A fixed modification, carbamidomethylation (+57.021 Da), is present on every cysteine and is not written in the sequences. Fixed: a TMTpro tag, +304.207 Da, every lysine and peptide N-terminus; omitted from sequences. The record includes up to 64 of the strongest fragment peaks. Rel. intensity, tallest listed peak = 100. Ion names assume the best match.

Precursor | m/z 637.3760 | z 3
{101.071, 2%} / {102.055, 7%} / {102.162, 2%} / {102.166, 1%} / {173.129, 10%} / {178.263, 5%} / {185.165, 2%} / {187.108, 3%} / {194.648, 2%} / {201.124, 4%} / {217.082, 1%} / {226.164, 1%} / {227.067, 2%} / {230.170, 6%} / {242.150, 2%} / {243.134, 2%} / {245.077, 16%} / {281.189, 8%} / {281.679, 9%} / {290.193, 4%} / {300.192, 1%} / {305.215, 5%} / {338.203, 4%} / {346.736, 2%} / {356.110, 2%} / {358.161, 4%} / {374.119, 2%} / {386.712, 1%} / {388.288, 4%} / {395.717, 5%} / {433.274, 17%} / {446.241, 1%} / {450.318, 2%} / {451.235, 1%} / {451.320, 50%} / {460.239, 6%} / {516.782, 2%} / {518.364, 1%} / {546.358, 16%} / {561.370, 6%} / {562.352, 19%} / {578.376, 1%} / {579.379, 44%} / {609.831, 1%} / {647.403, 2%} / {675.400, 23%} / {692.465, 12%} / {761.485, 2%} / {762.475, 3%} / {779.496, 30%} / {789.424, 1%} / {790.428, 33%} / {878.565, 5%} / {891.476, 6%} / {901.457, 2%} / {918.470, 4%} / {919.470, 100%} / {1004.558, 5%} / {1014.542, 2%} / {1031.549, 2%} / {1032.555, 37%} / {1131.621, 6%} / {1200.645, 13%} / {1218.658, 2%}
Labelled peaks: imm. Q at 101.071 | imm. E at 102.055 | int. SL-CO at 173.129 | int. VS at 187.108 | int. SL at 201.124 | int. ED-CO at 217.082 | y1²⁺ at 226.164 | int. ED-H2O at 227.067 | int. LQ at 242.150 | int. LE at 243.134 | int. ED at 245.077 | y2-NH3²⁺ at 281.679 | y2²⁺ at 290.193 | int. LVS at 300.192 | intact tag at 305.215 | y3²⁺ at 346.736 | int. EDE-H2O at 356.110 | int. LED at 358.161 | int. EDE at 374.119 | b1 at 433.274 | y1 at 451.320 | a2 at 518.364 | b2 at 546.358 | y2-H2O at 561.370 | y2-NH3 at 562.352 | y2 at 579.379 | a3 at 647.403 | b3 at 675.400 | y3 at 692.465 | y4-H2O at 761.485 | y4-NH3 at 762.475 | y4 at 779.496 | b4 at 790.428 | y5 at 878.565 | a5 at 891.476 | b5-H2O at 901.457 | b5 at 919.470 | a6 at 1004.558 | b6-H2O at 1014.542 | b6 at 1032.555 | b7 at 1131.621 | b8-H2O at 1200.645 | b8 at 1218.658
Proposed peptides:
  QLEDELVSLQK	very strong, 99%
Molecular formula: C72[13C]14H146N16[15N]4O27
Calculated monoisotopic mass: 1909.1017 Da
Mass error: +2.3 ppm
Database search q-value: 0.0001
Protein: Tropomyosin alpha-1 chain (Tpm1, P58771)
Organism: Mus musculus

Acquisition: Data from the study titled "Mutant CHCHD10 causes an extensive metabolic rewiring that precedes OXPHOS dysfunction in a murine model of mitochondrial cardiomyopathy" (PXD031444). The sample comes from Mus musculus. The sample: material: heart. The protein sample was treated with trypsin for digestion. The measurements used Orbitrap Fusion Lumos as the mass spectrometer and HCD for fragmentation.